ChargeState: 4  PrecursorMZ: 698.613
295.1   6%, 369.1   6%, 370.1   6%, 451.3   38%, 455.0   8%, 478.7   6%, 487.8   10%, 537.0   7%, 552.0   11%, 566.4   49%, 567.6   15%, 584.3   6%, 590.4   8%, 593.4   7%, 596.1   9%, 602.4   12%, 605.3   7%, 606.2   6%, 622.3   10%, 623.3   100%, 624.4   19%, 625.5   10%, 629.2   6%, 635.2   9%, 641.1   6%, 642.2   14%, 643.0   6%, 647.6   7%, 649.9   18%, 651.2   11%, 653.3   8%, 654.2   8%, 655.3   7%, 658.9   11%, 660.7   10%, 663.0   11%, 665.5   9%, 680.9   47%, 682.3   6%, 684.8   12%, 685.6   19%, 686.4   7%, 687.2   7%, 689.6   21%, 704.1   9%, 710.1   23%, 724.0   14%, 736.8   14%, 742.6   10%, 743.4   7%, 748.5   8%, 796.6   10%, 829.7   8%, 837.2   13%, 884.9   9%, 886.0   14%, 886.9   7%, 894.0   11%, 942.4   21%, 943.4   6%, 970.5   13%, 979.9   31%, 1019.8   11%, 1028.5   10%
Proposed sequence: (+304.21)-SSSS(+79.97)PELQTLQDILGDLGDK(+304.21)
Reliability: 0.55
Could also be: (+304.21)-SSS(+79.97)SPELQTLQDILGDLGDK(+304.21), 0.15; (+304.21)-SS(+79.97)SSPELQTLQDILGDLGDK(+304.21), 0.15; (+304.21)-S(+79.97)SSSPELQTLQDILGDLGDK(+304.21), 0.10
Neutral mass: 2790.423 Da
Fragment annotation (best match):
451.3,y1
566.4,y2 or b3
605.3,y3-H2O
623.3,y3
624.4,y3 iso1
658.9,b10-H3PO4++
680.9,y10-H2O++ or y10-NH3++
689.6,y10++
796.6,y12++
829.7,b12++
837.2,b13-H3PO4++
886.0,b13++
942.4,b14++ or b6-NH3
979.9,b16-H3PO4++
1028.5,b16++

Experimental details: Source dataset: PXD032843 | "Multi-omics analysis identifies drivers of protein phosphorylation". Taxonomy: Mus musculus. Recorded for this sample: strain: Collaborative Cross strains (mixed in multiplex); material: kidney; treatment: fasted 6 hours; extract: Fe-NTA phosphopeptide enrichment; multiplexed samples: male and female mice of 58 Collaborative Cross strains plus pooled reference. Proteolysis: Lys-C. Fragmentation method: CID. Fragment masses are of low resolution, good to about 0.5 m/z.